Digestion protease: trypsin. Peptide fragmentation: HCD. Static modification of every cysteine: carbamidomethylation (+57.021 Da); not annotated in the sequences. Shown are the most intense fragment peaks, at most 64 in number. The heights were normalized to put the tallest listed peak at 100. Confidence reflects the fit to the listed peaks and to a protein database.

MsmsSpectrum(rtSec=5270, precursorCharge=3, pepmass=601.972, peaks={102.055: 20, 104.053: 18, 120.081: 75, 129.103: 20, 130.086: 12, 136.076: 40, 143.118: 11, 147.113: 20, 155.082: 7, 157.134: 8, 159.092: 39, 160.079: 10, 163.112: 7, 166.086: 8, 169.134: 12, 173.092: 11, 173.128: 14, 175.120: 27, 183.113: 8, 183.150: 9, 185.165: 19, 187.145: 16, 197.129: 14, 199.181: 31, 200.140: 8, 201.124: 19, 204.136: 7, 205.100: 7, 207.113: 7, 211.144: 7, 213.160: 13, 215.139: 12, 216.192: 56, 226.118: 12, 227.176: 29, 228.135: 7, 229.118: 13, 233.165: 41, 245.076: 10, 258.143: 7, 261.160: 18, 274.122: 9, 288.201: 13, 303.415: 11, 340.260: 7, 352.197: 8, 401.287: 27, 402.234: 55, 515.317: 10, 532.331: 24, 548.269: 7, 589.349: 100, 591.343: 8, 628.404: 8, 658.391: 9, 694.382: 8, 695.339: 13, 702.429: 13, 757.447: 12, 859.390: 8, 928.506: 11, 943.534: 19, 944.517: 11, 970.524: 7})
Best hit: ILLCEDDENLGMLLR
ID confidence: 99%
Modifications: only the fixed ones; Theoretical neutral mass: 1802.8907 Da; Share of listed intensity explained: 29%; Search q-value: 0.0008; Measured neutral mass: 1802.894 Da; Stretches of unproven order: C4-D7, E8-N9
Fragment matches: 102.055 (imm(E)), 104.053 (imm(M)), 175.120 (y1), 199.181 (a2), 227.176 (b2), 288.201 (y2), 340.260 (b3), 401.287 (y3), 532.331 (y4), 589.349 (y5), 702.429 (y6), 859.390 (b7), 928.506 (y8-17)